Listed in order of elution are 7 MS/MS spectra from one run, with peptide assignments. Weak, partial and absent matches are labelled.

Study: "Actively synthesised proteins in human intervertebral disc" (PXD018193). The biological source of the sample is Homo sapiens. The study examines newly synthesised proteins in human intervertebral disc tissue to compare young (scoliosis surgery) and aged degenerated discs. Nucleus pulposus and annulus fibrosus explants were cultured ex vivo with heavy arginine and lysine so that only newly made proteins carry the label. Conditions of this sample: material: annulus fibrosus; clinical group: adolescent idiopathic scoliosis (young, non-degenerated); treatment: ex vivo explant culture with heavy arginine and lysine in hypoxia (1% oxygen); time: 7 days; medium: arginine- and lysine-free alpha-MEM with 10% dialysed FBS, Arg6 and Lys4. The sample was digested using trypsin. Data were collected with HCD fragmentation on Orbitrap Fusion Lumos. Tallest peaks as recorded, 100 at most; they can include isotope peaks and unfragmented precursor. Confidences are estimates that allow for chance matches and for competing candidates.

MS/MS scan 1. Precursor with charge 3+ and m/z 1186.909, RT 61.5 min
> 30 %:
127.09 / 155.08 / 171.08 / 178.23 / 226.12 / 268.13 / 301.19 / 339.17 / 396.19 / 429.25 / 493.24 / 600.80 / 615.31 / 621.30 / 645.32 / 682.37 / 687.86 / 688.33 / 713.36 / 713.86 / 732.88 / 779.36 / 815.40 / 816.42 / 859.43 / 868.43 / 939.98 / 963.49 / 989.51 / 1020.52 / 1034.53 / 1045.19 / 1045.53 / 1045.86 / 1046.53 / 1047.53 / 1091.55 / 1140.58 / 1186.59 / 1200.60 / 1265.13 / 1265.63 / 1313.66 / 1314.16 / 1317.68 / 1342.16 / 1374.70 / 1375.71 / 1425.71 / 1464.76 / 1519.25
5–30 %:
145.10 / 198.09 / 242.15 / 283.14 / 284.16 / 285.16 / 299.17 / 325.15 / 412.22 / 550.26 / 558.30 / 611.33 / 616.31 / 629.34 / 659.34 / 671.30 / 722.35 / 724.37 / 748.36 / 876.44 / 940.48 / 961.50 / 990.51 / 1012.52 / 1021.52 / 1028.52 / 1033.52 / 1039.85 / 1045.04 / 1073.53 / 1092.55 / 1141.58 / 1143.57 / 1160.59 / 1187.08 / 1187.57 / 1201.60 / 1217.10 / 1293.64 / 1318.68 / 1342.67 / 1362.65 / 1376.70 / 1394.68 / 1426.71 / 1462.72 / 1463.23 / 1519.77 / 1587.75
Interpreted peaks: no assignments
First choice: none found

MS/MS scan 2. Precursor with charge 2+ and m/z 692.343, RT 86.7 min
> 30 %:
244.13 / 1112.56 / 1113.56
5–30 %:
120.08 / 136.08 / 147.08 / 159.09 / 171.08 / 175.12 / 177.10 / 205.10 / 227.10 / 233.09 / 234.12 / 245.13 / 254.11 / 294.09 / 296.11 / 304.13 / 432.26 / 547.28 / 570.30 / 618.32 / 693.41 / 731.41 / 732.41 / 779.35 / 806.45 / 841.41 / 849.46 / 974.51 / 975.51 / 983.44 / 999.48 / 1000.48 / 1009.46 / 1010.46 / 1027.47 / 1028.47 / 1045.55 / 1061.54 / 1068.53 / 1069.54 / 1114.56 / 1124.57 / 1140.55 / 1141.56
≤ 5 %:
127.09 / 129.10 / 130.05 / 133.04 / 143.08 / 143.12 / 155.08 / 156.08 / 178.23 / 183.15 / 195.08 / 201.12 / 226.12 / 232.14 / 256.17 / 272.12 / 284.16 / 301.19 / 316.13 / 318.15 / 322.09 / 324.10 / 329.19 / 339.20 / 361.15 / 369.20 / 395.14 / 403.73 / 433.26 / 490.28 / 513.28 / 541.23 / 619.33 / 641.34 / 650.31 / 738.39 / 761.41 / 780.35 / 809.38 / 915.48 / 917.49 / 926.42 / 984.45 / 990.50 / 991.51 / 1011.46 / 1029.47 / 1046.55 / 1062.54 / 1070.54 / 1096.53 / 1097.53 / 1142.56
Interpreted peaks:
147.08	y1 +Q
244.13	y2 +P
490.28	b3 +(+57.02)-RYI
650.31	b4 +C(+57.02)
779.35	b5 +E
926.42	b6 +F
1027.47	b7 +T
1140.55	b8 +I
130.05	y1-17
226.12	y2-18
227.10	y2-17
339.20	y3-18
1009.46	b7-18
999.48	a7
1112.56	a8
120.08	immonium F
133.04	immonium C(cam)
136.08	immonium Y
245.13	y2 isotope
780.35	b5 isotope
1000.48	a7 isotope
1010.46	b7-18 isotope
1011.46	b7-18 2nd isotope
1028.47	b7 isotope
1029.47	b7 2nd isotope
1113.56	a8 isotope
1114.56	a8 2nd isotope
1141.56	b8 isotope
1142.56	b8 2nd isotope
First choice: (+57.02)-RYIC(+57.02)EFTIPQ, 0.70

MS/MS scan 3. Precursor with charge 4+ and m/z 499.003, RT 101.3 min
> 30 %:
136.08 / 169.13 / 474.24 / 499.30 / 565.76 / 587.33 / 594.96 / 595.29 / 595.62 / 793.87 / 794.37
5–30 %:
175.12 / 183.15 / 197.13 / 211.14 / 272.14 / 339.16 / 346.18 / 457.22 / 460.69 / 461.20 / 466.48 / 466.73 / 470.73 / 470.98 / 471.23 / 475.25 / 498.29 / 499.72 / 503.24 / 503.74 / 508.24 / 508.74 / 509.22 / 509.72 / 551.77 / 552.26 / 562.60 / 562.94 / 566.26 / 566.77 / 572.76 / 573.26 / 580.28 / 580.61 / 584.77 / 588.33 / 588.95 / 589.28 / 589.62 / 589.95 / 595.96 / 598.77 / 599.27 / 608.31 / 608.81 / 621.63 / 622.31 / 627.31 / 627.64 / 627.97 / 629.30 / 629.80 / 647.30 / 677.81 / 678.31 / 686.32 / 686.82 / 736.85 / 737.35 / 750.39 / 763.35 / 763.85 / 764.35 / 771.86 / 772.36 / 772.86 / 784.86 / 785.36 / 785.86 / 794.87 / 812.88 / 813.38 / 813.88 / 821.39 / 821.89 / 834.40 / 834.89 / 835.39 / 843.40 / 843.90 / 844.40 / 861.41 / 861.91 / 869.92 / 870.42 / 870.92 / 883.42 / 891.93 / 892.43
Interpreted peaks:
175.12	y1 +R
346.18	y3 +GN
474.24	y4 +Q
587.33	y5 +L
750.39	y6 +Y
572.76	y9^2+ +E(+37.95)NL
629.30	y10^2+ +L
686.32	y11^2+ +N
736.85	y12^2+ +T
793.87	y13^2+ +N
843.40	y14^2+ +V
891.93	y15^2+ +P
470.73	y16^4+ +P
211.14	b2 +IP
272.14	y2-17
457.22	y4-17
677.81	y11-17^2+
784.86	y13-18^2+
785.36	y13-17^2+
834.40	y14-18^2+
834.89	y14-17^2+
883.42	y15-17^2+
183.15	a2
136.08	immonium Y
470.98	y16^4+ isotope
471.23	y16^4+ 2nd isotope
475.25	y4 isotope
573.26	y9^2+ isotope
588.33	y5 isotope
629.80	y10^2+ isotope
678.31	y11-17^2+ isotope
686.82	y11^2+ isotope
737.35	y12^2+ isotope
785.86	y13-17^2+ isotope
794.37	y13^2+ isotope
794.87	y13^2+ 2nd isotope
835.39	y14-17^2+ isotope
843.90	y14^2+ isotope
844.40	y14^2+ 2nd isotope
892.43	y15^2+ isotope
First choice: IPPVNTNLENLYLQGNR and a calcium ion in place of two protons (+37.947 Da), position not fixed by the fragments, 0.90
Protein: Fibromodulin (FMOD, Q06828)
Position in protein: 308-324
Species: Homo sapiens

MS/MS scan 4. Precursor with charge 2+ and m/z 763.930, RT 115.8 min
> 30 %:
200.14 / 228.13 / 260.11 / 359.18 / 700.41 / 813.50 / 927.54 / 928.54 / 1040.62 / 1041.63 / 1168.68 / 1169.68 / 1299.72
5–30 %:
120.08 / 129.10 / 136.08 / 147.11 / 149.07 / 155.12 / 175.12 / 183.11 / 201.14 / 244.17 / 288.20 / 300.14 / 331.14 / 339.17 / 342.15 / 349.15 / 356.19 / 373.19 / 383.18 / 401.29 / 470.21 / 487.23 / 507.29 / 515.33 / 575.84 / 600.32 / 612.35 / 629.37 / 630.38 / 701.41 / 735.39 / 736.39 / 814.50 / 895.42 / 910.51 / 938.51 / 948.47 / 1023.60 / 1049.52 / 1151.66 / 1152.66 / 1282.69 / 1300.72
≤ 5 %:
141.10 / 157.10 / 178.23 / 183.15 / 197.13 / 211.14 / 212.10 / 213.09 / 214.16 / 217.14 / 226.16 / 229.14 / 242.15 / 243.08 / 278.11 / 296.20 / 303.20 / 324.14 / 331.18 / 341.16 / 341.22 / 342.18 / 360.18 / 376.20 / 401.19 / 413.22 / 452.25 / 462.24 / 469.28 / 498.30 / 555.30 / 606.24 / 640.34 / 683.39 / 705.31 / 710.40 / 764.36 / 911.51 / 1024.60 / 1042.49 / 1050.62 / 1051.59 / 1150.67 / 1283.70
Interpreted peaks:
813.50	y7
927.54	y8 +N
1040.62	y9 +L
1168.68	y10 +Q
1299.72	y11 +M
228.13	b2 +NL
359.18	b3 +M
487.23	b4 +Q
600.32	b5 +L
910.51	y8-17
1023.60	y9-17
1151.66	y10-17
1282.69	y11-17
341.16	b3-18
342.15	b3-17
470.21	b4-17
200.14	a2
331.18	a3
214.16	int(QL-28)
242.15	int(QL)
260.11	int(MQ)
356.19	int(QLN)
373.19	int(LMQ)
201.14	a2 isotope
229.14	b2 isotope
360.18	b3 isotope
814.50	y7 isotope
911.51	y8-17 isotope
928.54	y8 isotope
1024.60	y9-17 isotope
1041.63	y9 isotope
1152.66	y10-17 isotope
1169.68	y10 isotope
1283.70	y11-17 isotope
1300.72	y11 isotope
First choice: NLMQLNMAK(+4.03)NALR(+6.02), 0.70

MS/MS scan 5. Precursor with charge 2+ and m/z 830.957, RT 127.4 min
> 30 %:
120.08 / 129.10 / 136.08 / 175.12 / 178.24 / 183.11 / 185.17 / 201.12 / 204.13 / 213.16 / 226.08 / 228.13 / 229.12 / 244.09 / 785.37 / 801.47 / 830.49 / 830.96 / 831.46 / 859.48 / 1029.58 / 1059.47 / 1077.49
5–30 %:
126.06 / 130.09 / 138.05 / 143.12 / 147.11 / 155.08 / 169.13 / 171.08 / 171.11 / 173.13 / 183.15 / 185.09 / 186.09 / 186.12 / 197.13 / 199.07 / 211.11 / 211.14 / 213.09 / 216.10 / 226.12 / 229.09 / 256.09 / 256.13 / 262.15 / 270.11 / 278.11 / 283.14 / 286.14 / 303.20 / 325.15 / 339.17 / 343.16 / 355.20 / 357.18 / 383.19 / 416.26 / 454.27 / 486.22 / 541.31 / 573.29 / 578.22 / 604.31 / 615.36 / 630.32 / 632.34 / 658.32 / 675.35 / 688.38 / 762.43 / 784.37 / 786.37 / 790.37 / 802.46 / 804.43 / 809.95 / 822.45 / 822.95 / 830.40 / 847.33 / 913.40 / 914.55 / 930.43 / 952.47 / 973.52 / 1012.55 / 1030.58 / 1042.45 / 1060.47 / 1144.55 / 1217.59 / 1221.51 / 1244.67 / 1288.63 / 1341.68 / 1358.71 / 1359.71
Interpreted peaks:
147.11	y1 +K
204.13	y2 +G
303.20	y3 +V
632.34	y7
973.52	y10 +LLD
541.31	b4
688.38	b5 +F
801.47	b6 +L
914.55	b7 +L
1029.58	b8 +D
1244.67	b11 +GSA
1358.71	b12 +N
129.10	y1-18
130.09	y1-17
186.12	y2-18
1012.55	b8-17
1341.68	b12-17
822.45	precursor-17^2+
830.96	precursor^2+
120.08	immonium F
802.46	b6 isotope
822.95	precursor-17^2+ isotope
831.46	precursor^2+ isotope
1030.58	b8 isotope
1359.71	b12 isotope
First choice: (+43.01)-RDIIFLLDGSANVGK, 0.45

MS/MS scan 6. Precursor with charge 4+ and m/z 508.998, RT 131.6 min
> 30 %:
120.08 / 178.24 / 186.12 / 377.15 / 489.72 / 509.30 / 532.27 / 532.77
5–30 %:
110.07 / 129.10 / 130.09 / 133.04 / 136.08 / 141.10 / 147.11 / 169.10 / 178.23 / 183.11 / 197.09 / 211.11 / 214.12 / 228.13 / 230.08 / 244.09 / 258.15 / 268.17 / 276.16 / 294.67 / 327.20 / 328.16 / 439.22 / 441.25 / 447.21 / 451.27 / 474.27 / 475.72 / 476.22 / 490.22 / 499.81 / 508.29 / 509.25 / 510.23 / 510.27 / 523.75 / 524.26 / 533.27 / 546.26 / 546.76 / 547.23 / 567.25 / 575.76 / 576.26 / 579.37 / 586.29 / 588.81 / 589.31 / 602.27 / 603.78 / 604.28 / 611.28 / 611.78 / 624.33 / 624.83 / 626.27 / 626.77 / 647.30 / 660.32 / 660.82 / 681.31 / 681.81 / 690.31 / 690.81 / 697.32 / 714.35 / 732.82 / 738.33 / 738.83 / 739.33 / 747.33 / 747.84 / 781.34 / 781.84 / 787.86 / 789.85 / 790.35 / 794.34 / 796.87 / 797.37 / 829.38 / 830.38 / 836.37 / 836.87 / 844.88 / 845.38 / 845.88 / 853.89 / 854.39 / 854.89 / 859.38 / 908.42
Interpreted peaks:
147.11	y1 +K
276.16	y2 +E
439.22	y3 +Y
586.29	y4 +F
714.35	y5 +Q
575.76	y9^2+
611.28	y10^2+ +A
690.31	y12^2+ +SA
747.33	y13^2+ +N
796.87	y14^2+ +V
853.89	y15^2+ +N
228.13	b2 +IN
327.20	b3 +V
441.25	b4 +N
129.10	y1-18
130.09	y1-17
258.15	y2-18
697.32	y5-17
602.27	y10-18^2+
681.31	y12-18^2+
738.33	y13-18^2+
787.86	y14-18^2+
844.88	y15-18^2+
845.38	y15-17^2+
211.11	b2-17
328.16	int(NVN)
120.08	immonium F
136.08	immonium Y
576.26	y9^2+ isotope
611.78	y10^2+ isotope
681.81	y12-18^2+ isotope
690.81	y12^2+ isotope
738.83	y13-18^2+ isotope
739.33	y13-18^2+ 2nd isotope
747.84	y13^2+ isotope
797.37	y14^2+ isotope
845.88	y15-17^2+ isotope
854.39	y15^2+ isotope
854.89	y15^2+ 2nd isotope
First choice: INVNVNSAAGLLDQFYEK, carrying a calcium ion in place of two protons (+37.947 Da) at an undetermined site, 0.90
Protein: Sushi repeat-containing protein SRPX2 (SRPX2, O60687)
Position in protein: 324-341
Species: Homo sapiens

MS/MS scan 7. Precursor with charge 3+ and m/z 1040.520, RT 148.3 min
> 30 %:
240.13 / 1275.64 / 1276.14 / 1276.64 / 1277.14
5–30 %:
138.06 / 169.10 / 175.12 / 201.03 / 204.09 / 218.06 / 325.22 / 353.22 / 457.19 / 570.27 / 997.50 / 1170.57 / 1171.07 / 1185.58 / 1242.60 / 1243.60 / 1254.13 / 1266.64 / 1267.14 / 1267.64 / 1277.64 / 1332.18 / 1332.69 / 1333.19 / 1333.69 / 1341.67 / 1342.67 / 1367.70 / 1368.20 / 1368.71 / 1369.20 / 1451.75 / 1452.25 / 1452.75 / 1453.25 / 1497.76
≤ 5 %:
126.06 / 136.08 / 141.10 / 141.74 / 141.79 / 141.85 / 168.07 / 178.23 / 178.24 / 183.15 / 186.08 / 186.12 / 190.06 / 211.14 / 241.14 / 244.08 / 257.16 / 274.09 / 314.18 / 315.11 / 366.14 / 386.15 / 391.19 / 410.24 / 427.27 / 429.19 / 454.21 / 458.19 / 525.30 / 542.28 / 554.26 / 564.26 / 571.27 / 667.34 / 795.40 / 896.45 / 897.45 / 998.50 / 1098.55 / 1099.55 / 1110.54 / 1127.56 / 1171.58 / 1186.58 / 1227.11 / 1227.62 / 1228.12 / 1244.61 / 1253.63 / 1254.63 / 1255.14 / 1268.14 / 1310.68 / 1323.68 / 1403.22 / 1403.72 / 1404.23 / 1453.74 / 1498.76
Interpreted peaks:
175.12	y1 +R
391.19	y3 +TD
554.26	y4 +Y
667.34	y5 +L
795.40	y6 +Q
896.45	y7 +T
997.50	y8 +T
1098.55	y9 +T
1185.58	y10 +S
1242.60	y11 +G
1341.67	y12 +V
1497.76	y14 +GV
1170.57	y21^2+
1227.11	y22^2+ +L
1275.64	y23^2+ +P
1332.18	y24^2+ +L
1367.70	y25^2+ +A
1403.22	y26^2+ +A
1451.75	y27^2+ +P
218.06	b2 +GC(+57.02)
315.11	b3 +P
386.15	b4 +A
457.19	b5 +A
570.27	b6 +L
1266.64	y23-18^2+
1267.14	y23-17^2+
190.06	a2
429.19	a5
542.28	a6
141.10	int(PA-28)
169.10	int(PA)
183.15	int(LP-28)
211.14	int(LP)
240.13	int(PAA)
353.22	int(PAAL)
525.30	int(PLSNL)
136.08	immonium Y
241.14	int(PAA) isotope
458.19	b5 isotope
571.27	b6 isotope
897.45	y7 isotope
998.50	y8 isotope
1099.55	y9 isotope
1171.07	y21^2+ isotope
1171.58	y21^2+ 2nd isotope
1186.58	y10 isotope
1227.62	y22^2+ isotope
1228.12	y22^2+ 2nd isotope
1243.60	y11 isotope
1244.61	y11 2nd isotope
1267.64	y23-17^2+ isotope
1268.14	y23-17^2+ 2nd isotope
1276.14	y23^2+ isotope
1276.64	y23^2+ 2nd isotope
1277.14	y23^2+ 3rd isotope
1332.69	y24^2+ isotope
1333.19	y24^2+ 2nd isotope
1333.69	y24^2+ 3rd isotope
1342.67	y12 isotope
1368.20	y25^2+ isotope
1368.71	y25^2+ 2nd isotope
1369.20	y25^2+ 3rd isotope
1403.72	y26^2+ isotope
1404.23	y26^2+ 2nd isotope
1452.25	y27^2+ isotope
1452.75	y27^2+ 2nd isotope
1453.25	y27^2+ 3rd isotope
1498.76	y14 isotope
First choice: GC(+57.02)PAALPLSNLYETLGVVGSTTTQLYTDR with a sodium ion in place of a proton (+21.982 Da) (unlocalised), 0.90
Protein: Transforming growth factor-beta-induced protein ig-h3 (TGFBI, Q15582)
Position in protein: 96-124
Species: Homo sapiens